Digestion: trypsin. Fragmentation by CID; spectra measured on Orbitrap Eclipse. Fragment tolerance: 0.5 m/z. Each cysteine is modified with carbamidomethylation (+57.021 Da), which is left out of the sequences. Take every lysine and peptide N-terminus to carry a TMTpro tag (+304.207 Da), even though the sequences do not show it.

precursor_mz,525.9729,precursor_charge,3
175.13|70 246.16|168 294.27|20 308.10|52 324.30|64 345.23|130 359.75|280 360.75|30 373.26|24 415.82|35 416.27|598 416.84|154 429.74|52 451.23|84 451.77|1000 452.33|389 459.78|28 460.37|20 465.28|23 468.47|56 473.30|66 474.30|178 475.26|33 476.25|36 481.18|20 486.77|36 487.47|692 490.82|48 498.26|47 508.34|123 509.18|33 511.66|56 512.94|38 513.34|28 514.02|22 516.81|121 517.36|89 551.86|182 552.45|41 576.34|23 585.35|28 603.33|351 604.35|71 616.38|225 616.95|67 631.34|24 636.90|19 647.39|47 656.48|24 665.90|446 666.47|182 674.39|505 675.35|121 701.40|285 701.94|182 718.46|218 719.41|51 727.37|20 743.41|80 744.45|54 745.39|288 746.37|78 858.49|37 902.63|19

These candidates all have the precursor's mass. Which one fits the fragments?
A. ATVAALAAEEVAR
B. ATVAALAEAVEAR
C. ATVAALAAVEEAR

Answer A: ATVAALAAEEVAR. Looking at matched b and y ions, we get 15 for A, 13 for B and 13 for C.

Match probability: 0.99
Fragment assignments: 175.13 [y_1 +R] | 246.16 [y_2 +A] | 345.23 [y_3 +V] | 474.30 [y_4 +E] | 603.33 [y_5 +E] | 674.39 [y_6 +A] | 745.39 [y_7 +A] | 373.26 [y_7++] | 858.49 [y_8 +L] | 429.74 [y_8++] | 465.28 [y_9++ +A] | 576.34 [b_3 +ATV] | 647.39 [b_4 +A] | 718.46 [b_5 +A] | 359.75 [b_5++] | 416.27 [b_6++ +L] | 902.63 [b_7 +A] | 451.77 [b_7++] | 487.47 [b_8++ +A] | 551.86 [b_9++ +E] | 616.38 [b_10++ +E] | 665.90 [b_11++ +V] | 701.40 [b_12++ +A] | 585.35 [y_5-H2O] | 727.37 [y_7-H2O] | 475.26 [y_4 isotope] | 604.35 [y_5 isotope] | 675.35 [y_6 isotope] | 719.41 [b_5 isotope] | 746.37 [y_7 isotope]